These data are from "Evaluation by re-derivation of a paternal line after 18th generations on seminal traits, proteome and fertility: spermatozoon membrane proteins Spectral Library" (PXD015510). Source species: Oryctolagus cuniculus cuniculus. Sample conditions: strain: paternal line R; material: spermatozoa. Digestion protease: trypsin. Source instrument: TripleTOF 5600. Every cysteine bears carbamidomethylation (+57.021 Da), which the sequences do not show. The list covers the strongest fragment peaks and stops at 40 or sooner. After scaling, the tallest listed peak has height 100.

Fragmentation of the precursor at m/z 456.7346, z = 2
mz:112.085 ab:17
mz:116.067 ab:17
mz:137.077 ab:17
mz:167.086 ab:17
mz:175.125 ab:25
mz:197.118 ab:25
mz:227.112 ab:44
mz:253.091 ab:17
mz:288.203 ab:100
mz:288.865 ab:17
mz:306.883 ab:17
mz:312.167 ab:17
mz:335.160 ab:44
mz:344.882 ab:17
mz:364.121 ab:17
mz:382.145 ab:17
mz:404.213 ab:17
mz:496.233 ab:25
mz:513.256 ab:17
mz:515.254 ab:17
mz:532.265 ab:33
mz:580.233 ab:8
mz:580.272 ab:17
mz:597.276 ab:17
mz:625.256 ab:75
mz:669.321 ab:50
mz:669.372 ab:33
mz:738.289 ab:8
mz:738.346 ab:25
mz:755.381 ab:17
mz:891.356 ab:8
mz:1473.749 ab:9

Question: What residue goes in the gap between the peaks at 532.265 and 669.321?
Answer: The distance between the peaks is 137.056, which fits the residue mass of histidine (H), 137.059.

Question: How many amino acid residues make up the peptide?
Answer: 7 amino acid residues.

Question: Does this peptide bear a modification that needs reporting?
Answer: None to report.

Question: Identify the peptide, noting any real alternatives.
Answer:
  SRHDEIR (very high, 98%)

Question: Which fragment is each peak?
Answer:
imm(R-NH3)	112.085
b2-NH3	227.112
int. HD	253.091
y2	288.203
y5++	335.160
y6-H2O++	404.213
b4	496.233
y4-NH3	515.254
y4	532.265
b5	625.256
y5	669.321
b6	738.346

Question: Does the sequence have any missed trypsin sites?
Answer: Missed after R2; count 1.

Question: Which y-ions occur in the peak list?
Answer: y2, y4 and y5.

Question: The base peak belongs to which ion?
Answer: The ion y2 gives the peak at m/z 288.203; it corresponds to the last 2 residues (IR), charge 1+.

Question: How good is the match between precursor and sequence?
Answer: The expected m/z is 456.7359, making the error -2.9 ppm.